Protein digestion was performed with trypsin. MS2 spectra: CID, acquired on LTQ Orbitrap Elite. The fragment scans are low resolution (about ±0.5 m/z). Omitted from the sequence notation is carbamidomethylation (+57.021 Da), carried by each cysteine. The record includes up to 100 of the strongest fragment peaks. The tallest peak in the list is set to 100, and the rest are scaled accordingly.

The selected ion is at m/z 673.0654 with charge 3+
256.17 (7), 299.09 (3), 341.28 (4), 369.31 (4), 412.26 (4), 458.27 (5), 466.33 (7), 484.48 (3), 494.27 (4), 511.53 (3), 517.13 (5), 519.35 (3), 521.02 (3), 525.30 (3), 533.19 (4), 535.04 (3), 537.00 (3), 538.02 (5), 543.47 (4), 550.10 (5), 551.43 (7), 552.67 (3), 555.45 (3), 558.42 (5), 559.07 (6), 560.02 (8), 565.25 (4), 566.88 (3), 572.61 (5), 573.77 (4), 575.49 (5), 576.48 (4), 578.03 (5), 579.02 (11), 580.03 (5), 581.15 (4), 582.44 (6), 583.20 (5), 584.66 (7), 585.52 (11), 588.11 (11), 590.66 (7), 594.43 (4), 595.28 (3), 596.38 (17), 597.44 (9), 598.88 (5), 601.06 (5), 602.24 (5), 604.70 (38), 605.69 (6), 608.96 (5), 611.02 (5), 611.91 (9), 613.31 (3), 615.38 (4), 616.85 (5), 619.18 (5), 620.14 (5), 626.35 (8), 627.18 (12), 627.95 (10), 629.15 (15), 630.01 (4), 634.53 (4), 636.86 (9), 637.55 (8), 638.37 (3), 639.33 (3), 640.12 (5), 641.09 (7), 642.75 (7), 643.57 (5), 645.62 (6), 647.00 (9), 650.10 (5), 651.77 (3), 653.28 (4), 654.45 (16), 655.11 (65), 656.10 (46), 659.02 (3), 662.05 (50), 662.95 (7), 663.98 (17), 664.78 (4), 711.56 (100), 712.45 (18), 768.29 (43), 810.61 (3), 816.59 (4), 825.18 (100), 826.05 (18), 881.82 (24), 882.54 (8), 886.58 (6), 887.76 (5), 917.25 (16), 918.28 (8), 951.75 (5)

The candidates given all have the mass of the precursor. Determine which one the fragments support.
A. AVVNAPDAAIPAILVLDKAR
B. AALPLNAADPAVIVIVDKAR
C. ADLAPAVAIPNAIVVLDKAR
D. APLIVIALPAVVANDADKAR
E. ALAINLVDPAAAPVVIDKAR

Best fit: E

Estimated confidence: 99%
What each peak is: y12^2 604.70 | y13^2 662.05 | y14^2 711.56 | y15^2 768.29 | y16^2 825.18 | y17^2 881.82 | y17^3 588.11 | y18^2 917.25 | y18^3 611.91 | b3 256.17 | b4 369.31 | b6 596.38 | b8 810.61 | b6 isotope 597.44